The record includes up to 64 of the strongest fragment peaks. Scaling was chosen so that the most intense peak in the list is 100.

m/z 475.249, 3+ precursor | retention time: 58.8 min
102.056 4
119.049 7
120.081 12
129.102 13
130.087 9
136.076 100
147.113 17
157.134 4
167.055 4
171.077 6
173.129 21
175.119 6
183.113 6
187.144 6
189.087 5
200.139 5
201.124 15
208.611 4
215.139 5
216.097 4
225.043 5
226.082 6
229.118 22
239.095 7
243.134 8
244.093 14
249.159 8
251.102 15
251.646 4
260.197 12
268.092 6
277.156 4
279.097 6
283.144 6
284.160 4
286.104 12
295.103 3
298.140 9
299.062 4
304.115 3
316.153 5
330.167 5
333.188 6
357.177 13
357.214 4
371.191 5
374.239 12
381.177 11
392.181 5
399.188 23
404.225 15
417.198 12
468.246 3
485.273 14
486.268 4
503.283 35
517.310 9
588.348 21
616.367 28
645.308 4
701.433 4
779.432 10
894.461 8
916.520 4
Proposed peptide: IDSTIDYLENLK (high)
PTMs: none
Chemical formula: C63H102N14O23
Intensity explained: 72%
Bond coverage: 10 of 11
Interpreted peaks:
102.056 → E immonium
129.102 → y1-H2O
130.087 → y1-NH3
136.076 → Y immonium
147.113 → y1
171.077 → internal-ST-H2O
187.144 → internal-TI-CO
189.087 → internal-ST
201.124 → a2
215.139 → internal-TI
216.097 → internal-EN-CO
226.082 → internal-EN-H2O
229.118 → b2
243.134 → internal-LE
244.093 → internal-EN
249.159 → internal-YL-CO
251.102 → internal-DY-CO
260.197 → y2
277.156 → internal-YL
279.097 → internal-DY
286.104 → internal-DST-H2O
298.140 → b3-H2O
304.115 → internal-DST
316.153 → b3
330.167 → internal-TID
357.177 → internal-LEN
357.214 → y3-NH3
374.239 → y3
392.181 → internal-IDY
399.188 → b4-H2O
417.198 → b4
485.273 → y4-H2O
503.283 → y4
616.367 → y5
645.308 → b6
779.432 → y6
894.461 → y7

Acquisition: The digestion used trypsin. Precursors were fragmented using HCD.